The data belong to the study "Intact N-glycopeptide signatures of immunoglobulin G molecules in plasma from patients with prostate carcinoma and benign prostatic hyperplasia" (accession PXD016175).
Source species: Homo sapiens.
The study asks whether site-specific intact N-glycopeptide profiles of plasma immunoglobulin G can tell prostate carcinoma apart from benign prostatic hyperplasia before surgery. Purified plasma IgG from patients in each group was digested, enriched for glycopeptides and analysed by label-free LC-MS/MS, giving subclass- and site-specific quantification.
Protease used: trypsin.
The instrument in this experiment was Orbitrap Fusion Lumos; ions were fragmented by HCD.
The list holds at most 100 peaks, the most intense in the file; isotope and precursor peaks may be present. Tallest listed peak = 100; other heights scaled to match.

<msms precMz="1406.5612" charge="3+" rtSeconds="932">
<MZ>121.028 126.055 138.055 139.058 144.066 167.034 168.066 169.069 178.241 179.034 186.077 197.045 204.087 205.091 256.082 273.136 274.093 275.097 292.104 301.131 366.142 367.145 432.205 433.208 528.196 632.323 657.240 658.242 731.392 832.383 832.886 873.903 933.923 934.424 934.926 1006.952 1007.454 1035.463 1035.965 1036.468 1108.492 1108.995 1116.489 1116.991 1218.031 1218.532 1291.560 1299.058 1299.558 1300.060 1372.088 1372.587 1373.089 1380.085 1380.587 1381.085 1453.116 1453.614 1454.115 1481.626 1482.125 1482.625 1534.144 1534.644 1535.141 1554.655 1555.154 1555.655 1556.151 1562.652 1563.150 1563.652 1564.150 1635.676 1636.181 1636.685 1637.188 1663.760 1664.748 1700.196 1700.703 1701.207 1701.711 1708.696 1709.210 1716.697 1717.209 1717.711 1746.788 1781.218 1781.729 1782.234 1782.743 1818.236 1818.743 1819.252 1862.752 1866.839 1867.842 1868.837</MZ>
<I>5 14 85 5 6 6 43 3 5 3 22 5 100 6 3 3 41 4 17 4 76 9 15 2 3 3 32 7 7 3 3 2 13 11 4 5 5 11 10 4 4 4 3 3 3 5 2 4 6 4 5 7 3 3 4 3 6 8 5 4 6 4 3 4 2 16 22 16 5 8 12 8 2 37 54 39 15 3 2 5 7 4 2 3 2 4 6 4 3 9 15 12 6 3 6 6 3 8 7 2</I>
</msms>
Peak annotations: oxonium HexNAc fragment (138.055); oxonium HexNAc fragment+i (139.058); oxonium HexNAc fragment (144.066); oxonium HexNAc-2H2O (168.066); oxonium HexNAc-2H2O+i (169.069); oxonium HexNAc-H2O (186.077); oxonium HexNAc (204.087); oxonium HexNAc+i (205.091); a_2 (273.136); oxonium NeuAc-H2O (274.093); oxonium NeuAc-H2O+i (275.097); oxonium NeuAc (292.104); b_2 (301.131); oxonium HexHexNAc (366.142); oxonium HexHexNAc+i (367.145); y_3 (432.205); y_3+i (433.208); oxonium Hex2HexNAc (528.196); y_5 (632.323); oxonium HexHexNAcNeuAc (657.240); oxonium HexHexNAcNeuAc+i (658.242); y_6 (731.392); Y0^2 (832.383); Y0^2+i (832.886); Y1^2 (933.923); Y1^2+i (934.424); Y1^2+2i (934.926); Y1+Fuc^2 (1006.952); Y1+Fuc^2+i (1007.454); Y2^2 (1035.463); Y2^2+i (1035.965); Y2^2+2i (1036.468); Y2+Fuc^2 (1108.492); Y2+Fuc^2+i (1108.995); Y3^2 (1116.489); Y3^2+i (1116.991); Y0 (1663.760); Y1 (1866.839); Y1+i (1867.842); Y1+2i (1868.837)
Interpretation: HYTN(+2553.91)SSQDVTVPC(+57.02)R
Confidence: 90%
PTMs: an N-glycan of composition HexNAc5Hex5Fuc1NeuAc2 on N4 and carbamidomethylation on C13 | Molecular formula: C166H265N29O95S | Share of listed intensity explained: 56% | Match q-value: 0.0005 | Neutral mass: 4216.662 Da